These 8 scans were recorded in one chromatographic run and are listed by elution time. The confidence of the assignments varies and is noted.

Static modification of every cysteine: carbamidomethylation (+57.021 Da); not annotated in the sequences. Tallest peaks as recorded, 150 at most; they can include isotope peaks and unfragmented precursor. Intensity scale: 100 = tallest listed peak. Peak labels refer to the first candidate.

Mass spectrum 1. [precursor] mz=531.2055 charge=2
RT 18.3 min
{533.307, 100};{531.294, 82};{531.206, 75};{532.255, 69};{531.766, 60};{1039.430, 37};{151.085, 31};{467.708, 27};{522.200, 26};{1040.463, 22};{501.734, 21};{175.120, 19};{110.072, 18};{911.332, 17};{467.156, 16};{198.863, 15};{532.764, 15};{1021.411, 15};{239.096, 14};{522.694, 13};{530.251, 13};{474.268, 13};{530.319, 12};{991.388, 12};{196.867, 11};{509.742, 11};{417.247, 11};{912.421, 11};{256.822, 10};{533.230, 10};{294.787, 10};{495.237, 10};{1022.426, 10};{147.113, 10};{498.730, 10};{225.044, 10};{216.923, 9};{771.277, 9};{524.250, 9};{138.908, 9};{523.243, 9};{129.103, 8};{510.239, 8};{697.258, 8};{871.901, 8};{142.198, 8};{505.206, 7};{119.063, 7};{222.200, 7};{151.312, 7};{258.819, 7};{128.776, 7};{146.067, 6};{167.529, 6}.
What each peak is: none
Assignment: no reliable match

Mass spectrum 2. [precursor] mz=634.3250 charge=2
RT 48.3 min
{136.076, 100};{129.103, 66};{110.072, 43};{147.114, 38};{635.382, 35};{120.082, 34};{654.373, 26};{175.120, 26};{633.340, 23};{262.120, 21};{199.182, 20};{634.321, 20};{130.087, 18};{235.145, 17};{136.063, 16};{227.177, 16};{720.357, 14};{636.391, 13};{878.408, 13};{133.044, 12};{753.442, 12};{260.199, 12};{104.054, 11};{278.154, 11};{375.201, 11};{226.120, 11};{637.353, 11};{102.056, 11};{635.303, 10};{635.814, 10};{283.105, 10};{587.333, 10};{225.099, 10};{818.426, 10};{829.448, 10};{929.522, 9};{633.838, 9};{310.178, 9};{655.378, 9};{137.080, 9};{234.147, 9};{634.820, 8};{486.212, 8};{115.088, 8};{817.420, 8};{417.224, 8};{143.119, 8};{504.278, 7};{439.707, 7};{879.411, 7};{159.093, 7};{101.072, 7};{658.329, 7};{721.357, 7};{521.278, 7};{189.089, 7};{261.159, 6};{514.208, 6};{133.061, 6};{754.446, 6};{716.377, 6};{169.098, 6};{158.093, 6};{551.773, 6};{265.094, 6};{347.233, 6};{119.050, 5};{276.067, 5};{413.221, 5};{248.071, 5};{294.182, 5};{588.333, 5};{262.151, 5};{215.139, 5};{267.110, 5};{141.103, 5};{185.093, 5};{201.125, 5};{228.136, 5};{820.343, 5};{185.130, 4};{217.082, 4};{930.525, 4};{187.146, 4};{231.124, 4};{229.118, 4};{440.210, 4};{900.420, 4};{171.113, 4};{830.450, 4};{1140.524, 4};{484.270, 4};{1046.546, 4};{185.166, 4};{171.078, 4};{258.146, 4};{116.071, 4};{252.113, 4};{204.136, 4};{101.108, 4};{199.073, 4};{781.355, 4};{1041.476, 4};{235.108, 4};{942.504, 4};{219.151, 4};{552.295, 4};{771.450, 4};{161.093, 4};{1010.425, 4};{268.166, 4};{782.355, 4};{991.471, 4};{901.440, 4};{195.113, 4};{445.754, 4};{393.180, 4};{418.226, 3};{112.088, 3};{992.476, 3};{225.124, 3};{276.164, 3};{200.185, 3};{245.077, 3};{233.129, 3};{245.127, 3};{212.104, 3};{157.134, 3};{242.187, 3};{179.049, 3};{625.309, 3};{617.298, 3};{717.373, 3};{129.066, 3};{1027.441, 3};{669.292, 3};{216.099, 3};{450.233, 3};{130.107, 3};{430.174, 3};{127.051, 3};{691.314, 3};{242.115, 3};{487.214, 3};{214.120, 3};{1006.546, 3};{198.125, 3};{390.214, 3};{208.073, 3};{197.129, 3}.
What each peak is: 147.114 y1 | 310.178 y2 | 781.355 y6 | 878.408 y7 | 439.707 y7++ | 1041.476 y8 | 227.177 b2 | 129.103 y1-H2O | 130.087 y1-NH3 | 199.182 a2 | 634.321 precursor++ | 101.072 imm(Q) | 101.108 imm(K) | 136.076 imm(Y) | 130.107 y1-H2O iso1 | 137.080 imm(Y) iso1 | 200.185 a2 iso1 | 440.210 y7++ iso1 | 634.820 precursor++ iso1 | 782.355 y6 iso1 | 879.411 y7 iso1
Assignment: ILYPNDQNYK
ID confidence: 0.60

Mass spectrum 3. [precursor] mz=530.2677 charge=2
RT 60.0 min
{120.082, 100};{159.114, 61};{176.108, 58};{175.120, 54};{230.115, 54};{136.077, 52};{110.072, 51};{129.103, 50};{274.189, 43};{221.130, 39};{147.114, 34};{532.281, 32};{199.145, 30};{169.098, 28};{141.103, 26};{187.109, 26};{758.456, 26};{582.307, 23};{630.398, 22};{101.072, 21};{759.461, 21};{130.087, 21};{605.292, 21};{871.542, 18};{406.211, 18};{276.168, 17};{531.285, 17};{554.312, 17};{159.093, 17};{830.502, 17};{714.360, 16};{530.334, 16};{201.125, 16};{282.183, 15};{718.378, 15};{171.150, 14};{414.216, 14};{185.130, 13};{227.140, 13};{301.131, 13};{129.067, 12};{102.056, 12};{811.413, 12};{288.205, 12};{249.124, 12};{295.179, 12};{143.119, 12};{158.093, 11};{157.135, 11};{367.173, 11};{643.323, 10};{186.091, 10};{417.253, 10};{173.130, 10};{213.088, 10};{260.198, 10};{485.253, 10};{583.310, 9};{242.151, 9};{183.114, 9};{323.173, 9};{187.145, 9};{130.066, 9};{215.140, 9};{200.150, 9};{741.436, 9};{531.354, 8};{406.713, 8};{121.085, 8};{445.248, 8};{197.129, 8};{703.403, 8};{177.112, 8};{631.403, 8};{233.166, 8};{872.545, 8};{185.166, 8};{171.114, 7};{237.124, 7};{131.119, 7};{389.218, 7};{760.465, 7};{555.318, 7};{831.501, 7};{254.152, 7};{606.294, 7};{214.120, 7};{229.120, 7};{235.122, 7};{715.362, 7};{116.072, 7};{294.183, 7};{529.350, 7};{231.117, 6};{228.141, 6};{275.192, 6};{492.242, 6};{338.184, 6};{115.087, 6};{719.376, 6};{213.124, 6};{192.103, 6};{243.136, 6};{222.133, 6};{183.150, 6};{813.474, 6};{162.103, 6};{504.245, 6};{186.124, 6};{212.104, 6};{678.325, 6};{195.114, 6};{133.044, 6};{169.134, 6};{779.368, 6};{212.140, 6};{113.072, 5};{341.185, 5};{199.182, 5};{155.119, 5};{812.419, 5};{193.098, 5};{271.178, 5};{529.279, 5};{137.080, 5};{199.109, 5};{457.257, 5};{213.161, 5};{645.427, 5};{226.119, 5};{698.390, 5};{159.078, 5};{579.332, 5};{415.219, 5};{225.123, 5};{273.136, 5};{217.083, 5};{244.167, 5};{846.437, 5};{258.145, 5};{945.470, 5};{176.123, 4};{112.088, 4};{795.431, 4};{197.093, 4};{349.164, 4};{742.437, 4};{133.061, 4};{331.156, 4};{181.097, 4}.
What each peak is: none
Assignment: none found

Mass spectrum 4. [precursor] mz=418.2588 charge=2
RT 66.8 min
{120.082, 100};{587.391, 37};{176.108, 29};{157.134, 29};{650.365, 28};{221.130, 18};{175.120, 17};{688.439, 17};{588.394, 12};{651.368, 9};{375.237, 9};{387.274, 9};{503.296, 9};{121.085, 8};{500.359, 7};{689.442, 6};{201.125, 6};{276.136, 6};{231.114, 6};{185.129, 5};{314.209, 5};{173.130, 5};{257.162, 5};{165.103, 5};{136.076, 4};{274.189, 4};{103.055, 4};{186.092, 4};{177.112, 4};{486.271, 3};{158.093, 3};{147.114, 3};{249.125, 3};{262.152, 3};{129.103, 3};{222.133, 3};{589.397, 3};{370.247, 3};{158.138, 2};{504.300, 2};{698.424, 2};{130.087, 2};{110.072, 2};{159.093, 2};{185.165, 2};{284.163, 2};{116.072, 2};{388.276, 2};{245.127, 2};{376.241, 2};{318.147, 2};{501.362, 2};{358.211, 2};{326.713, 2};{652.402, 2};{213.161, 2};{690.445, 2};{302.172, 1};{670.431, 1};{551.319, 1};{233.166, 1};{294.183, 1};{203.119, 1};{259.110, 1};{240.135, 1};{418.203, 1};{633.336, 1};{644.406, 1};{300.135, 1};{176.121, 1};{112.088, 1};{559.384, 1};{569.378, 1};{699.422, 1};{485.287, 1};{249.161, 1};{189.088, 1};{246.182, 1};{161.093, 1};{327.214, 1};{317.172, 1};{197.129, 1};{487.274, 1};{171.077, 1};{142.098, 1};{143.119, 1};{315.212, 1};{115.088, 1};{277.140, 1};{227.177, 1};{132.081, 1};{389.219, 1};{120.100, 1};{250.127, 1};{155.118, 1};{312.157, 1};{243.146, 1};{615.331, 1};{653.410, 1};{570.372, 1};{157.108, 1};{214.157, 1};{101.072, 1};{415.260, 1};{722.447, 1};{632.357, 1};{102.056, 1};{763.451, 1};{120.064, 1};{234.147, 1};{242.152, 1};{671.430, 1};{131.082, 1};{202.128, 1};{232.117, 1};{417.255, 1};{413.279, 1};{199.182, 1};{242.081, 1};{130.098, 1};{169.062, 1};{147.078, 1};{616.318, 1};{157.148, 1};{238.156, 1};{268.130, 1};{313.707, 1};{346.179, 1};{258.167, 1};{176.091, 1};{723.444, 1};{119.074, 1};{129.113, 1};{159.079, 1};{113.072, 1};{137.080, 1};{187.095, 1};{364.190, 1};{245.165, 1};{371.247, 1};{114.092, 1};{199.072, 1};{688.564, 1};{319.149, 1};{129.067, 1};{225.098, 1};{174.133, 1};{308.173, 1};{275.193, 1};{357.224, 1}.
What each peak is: 175.120 y1 | 274.189 y2 | 387.274 y3 | 500.359 y4 | 587.391 y5 | 688.439 y6 | 249.125 b2 | 157.108 y1-H2O | 158.093 y1-NH3 | 257.162 y2-NH3 | 370.247 y3-NH3 | 569.378 y5-H2O | 670.431 y6-H2O | 231.114 b2-H2O | 318.147 b3-H2O | 221.130 a2 | 161.093 TS-CO internal | 171.077 TS-H2O internal | 173.130 SL-CO internal | 185.165 LV-CO internal | 189.088 TS internal | 199.182 LL-CO internal | 201.125 SL internal | 213.161 LV internal | 227.177 LL internal | 284.163 TSL-H2O internal | 302.172 TSL internal | 314.209 SLL internal | 413.279 SLLV internal | 415.260 TSLL internal | 112.088 imm(R-NH3) | 120.082 imm(F) | 129.113 imm(R) | 121.085 imm(F) iso1 | 174.133 SL-CO internal iso1 | 176.121 y1 iso1 | 202.128 SL internal iso1 | 222.133 a2 iso1 | 232.117 b2-H2O iso1 | 250.127 b2 iso1 | 258.167 y2-NH3 iso1 | 275.193 y2 iso1 | 315.212 SLL internal iso1 | 319.149 b3-H2O iso1 | 371.247 y3-NH3 iso1 | 388.276 y3 iso1 | 501.362 y4 iso1 | 588.394 y5 iso1 | 589.397 y5 iso2 | 671.430 y6-H2O iso1 | 689.442 y6 iso1 | 690.445 y6 iso2
Assignment: FTSLLVR
ID confidence: 0.99
Modifications: none
Chemical formula: C39H66N10O10
Explained intensity: 57%
Order not fixed by the main ion series: none
Probable co-eluting peptide: AIFQLSR (2+), giving 185.129 b2 | 262.152 y2 | 375.237 y3 | 503.296 y4 | 650.365 y5 | 763.451 y6

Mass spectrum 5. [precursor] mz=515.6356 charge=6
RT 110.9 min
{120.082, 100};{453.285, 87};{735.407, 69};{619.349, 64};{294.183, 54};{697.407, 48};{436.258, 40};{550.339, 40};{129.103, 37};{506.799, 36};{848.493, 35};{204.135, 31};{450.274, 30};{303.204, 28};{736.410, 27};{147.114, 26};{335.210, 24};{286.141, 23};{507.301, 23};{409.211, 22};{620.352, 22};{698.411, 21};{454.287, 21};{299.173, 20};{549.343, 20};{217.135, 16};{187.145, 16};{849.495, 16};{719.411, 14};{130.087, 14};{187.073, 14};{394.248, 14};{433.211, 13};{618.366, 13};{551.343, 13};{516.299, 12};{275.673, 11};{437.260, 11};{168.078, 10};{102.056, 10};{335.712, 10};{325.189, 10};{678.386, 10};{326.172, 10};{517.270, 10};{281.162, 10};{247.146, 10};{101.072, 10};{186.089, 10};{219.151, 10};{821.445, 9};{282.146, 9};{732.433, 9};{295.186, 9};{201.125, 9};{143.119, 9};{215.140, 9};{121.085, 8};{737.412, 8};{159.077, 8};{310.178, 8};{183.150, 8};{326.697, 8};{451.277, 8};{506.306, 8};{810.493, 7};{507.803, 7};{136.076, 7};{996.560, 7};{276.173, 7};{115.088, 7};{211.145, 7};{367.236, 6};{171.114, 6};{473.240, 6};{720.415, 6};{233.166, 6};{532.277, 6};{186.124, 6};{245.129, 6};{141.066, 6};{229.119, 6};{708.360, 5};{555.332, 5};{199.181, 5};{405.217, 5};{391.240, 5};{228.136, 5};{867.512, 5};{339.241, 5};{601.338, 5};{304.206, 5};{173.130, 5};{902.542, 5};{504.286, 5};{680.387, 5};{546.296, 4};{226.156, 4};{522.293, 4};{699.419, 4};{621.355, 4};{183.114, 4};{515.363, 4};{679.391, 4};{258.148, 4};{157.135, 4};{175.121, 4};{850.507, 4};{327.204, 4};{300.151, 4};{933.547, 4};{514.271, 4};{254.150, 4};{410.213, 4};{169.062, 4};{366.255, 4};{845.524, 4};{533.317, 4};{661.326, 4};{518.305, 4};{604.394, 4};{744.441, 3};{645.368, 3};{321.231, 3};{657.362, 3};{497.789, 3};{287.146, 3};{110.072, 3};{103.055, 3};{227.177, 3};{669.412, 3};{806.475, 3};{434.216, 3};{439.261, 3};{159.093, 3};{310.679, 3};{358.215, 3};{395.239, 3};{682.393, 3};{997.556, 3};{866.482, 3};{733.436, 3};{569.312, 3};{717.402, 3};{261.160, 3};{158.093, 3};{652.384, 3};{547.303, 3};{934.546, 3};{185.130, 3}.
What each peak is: none
Assignment: no peptide assigned

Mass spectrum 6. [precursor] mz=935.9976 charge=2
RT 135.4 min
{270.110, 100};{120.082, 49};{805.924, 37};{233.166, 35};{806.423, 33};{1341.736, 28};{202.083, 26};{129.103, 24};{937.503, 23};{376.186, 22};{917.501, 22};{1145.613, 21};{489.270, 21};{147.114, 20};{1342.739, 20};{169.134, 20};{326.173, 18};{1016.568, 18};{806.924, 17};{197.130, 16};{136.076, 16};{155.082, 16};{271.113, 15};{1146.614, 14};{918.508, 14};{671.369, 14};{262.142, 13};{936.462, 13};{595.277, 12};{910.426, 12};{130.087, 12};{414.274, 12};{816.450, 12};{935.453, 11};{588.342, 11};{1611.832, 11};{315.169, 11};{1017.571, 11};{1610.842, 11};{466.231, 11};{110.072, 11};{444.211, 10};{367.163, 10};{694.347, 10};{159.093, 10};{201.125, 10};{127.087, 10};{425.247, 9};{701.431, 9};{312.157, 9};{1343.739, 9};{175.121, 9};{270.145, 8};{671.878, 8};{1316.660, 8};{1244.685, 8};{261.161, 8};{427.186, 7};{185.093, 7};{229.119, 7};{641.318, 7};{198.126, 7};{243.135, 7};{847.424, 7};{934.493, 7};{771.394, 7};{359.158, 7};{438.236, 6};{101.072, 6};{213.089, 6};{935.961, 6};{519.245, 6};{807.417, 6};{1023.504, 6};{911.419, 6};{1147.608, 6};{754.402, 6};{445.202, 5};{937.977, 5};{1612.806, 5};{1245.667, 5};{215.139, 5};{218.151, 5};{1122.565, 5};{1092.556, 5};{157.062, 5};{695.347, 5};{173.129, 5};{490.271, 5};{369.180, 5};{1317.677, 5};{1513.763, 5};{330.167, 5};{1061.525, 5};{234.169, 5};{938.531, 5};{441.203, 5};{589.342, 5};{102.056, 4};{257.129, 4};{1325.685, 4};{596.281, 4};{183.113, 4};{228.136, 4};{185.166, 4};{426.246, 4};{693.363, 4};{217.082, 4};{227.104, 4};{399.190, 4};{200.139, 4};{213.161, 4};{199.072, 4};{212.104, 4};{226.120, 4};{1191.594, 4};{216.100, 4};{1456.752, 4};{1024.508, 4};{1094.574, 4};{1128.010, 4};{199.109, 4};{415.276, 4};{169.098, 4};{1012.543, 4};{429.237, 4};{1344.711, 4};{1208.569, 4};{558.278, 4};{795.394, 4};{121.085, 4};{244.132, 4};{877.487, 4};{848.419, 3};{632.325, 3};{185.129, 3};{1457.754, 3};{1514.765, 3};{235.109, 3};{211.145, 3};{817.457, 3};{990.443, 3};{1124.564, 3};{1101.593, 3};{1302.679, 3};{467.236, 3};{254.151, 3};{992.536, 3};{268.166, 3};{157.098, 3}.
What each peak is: none
Assignment: not identified

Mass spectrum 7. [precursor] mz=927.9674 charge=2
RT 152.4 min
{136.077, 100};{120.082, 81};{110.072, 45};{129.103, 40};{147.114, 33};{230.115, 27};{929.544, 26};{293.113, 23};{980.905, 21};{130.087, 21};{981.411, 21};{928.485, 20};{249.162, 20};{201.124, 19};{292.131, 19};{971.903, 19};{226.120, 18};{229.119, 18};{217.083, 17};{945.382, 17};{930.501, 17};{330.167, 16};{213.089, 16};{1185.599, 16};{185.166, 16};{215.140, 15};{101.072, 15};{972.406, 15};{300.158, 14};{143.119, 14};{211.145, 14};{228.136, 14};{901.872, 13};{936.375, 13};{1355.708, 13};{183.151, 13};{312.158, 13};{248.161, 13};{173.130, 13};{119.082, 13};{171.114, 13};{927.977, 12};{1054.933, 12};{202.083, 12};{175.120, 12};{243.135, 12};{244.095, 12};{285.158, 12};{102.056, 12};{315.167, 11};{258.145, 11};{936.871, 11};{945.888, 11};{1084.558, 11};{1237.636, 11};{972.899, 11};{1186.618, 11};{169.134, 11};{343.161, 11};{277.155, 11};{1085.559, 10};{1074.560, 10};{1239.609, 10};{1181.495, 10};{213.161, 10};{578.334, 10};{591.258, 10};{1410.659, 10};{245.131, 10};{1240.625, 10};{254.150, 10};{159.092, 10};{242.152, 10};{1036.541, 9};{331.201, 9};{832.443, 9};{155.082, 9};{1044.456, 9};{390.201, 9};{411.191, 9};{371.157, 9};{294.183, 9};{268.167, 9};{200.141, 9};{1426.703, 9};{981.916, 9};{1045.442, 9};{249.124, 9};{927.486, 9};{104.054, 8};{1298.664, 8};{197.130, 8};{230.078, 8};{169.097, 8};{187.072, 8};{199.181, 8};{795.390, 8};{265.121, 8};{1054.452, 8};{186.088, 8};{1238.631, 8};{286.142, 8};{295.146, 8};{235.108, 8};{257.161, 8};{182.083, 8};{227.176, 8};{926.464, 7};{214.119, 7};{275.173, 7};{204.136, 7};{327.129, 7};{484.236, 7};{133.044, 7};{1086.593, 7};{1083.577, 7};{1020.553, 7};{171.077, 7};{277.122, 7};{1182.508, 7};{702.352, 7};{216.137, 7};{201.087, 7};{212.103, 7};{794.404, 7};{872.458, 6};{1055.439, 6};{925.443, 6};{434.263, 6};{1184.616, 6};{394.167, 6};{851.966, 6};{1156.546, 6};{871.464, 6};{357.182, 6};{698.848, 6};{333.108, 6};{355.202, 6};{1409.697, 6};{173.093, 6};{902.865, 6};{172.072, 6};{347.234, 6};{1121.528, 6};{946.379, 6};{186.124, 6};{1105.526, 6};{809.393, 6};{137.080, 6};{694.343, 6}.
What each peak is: 147.114 y1 | 347.234 y3 | 434.263 y4 | 1426.703 y12 | 217.083 b2 | 330.167 b3 | 129.103 y1-H2O | 130.087 y1-NH3 | 872.458 y8-NH3 | 312.158 b3-H2O | 102.056 imm(E) | 120.082 imm(F) | 133.044 imm(C(cam))
Assignment: TDIVECTFLNLDSSIK
ID confidence: 0.35

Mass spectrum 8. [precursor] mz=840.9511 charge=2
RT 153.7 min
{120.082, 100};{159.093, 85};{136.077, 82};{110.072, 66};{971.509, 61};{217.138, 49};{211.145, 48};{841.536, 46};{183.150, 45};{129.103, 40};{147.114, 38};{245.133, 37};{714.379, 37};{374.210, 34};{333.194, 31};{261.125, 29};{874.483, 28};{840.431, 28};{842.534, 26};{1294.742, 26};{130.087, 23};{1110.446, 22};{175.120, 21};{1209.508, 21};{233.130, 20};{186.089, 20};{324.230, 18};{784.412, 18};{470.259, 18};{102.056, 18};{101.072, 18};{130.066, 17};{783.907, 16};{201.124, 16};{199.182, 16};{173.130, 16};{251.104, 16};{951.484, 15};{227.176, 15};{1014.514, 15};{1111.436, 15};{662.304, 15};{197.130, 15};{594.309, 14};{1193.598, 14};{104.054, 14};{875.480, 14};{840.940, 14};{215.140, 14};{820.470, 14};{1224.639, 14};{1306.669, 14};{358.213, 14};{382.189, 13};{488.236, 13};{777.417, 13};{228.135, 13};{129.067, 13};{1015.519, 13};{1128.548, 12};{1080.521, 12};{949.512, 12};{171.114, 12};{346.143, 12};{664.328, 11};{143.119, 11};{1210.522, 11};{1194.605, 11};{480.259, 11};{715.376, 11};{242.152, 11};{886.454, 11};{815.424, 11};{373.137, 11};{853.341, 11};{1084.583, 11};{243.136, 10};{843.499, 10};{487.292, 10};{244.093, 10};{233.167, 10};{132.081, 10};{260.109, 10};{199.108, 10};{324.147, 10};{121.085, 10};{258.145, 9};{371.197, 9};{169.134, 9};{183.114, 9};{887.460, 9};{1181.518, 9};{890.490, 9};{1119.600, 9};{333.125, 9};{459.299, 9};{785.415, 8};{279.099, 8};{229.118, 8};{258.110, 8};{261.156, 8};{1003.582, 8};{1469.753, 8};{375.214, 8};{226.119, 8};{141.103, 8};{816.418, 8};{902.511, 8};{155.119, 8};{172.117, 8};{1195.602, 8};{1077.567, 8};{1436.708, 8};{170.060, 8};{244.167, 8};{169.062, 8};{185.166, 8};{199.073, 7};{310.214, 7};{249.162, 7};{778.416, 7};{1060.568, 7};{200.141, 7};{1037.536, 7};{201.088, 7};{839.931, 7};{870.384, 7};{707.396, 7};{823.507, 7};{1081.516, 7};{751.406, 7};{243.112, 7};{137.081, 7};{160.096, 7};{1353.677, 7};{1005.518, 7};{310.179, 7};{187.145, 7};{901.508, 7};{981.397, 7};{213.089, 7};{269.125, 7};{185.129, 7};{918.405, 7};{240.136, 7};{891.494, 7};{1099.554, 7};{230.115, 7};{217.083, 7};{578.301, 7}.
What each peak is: none
Assignment: unassigned

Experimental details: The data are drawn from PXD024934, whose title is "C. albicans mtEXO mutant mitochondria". The biological source of the sample is Candida albicans. Sample details: material: isolated mitochondria; extract: FASP trypsin digest. The proteins had been digested by trypsin. Instrument: LTQ Orbitrap Elite, HCD.